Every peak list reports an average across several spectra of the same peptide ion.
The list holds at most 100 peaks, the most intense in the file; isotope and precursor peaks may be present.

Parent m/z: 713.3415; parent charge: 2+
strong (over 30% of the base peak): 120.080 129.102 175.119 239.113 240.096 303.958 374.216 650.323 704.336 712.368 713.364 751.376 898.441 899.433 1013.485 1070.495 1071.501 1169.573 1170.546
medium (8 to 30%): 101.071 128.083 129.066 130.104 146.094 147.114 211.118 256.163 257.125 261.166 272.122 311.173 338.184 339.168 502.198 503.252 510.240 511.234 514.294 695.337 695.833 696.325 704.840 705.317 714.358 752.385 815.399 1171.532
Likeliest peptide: QQVGDFTFEGAAR (99%)
PTMs: none | Theoretical neutral mass: 1424.6684 Da | Share of listed intensity explained: 61% | Backbone bonds with an ion: 9 of 12
Matched peaks:
- 175.119: y1
- 374.216: y4
- 503.252: y5
- 650.323: y6
- 751.376: y7
- 898.441: y8
- 1013.485: y9
- 1070.495: y10
- 1169.573: y11
- 257.125: b2
- 239.113: b2-H2O
- 240.096: b2-NH3
- 338.184: b3-H2O
- 339.168: b3-NH3
- 510.240: b5-H2O
- 101.071: a1
- 704.336: precursor-H2O++
- 129.066: GA internal
- 272.122: VGD internal
- 120.080: Imm-F
- 704.840: precursor-H2O++ iso1
- 752.385: y7 iso1
- 899.433: y8 iso1
- 1071.501: y10 iso1

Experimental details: The sample was prepared from Escherichia coli. The fragmentation method was HCD.